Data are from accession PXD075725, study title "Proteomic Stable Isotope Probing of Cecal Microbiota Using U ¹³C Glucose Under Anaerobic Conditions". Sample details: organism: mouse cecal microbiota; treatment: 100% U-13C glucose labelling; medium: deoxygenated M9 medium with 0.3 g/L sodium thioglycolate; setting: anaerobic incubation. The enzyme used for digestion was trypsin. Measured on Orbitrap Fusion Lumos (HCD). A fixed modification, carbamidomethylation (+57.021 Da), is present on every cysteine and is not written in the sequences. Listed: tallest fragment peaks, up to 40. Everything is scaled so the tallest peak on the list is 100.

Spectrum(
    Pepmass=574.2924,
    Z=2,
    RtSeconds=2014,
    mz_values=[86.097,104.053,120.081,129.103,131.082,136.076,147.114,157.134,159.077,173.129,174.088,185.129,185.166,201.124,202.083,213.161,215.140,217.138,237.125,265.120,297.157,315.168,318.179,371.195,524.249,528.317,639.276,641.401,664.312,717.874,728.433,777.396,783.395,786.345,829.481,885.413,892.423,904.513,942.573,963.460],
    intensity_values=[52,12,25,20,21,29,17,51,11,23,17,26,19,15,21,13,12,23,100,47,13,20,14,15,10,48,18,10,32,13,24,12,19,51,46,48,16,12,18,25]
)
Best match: ALADITECVR
Estimated probability: 0.90
Modifications: only the fixed ones | Molecular formula: C47H82N14O17S | Monoisotopic mass: 1146.5703 Da | Explained intensity: 22% | Cleavages seen: 4 of 9 | Measured neutral mass: 1146.570 Da
Peak assignments: immonium L/I at 86.097; a2 at 157.134; y5 at 664.312; b2 at 185.129; y8 at 963.460; y7 at 892.423; b4 at 371.195; y6 at 777.396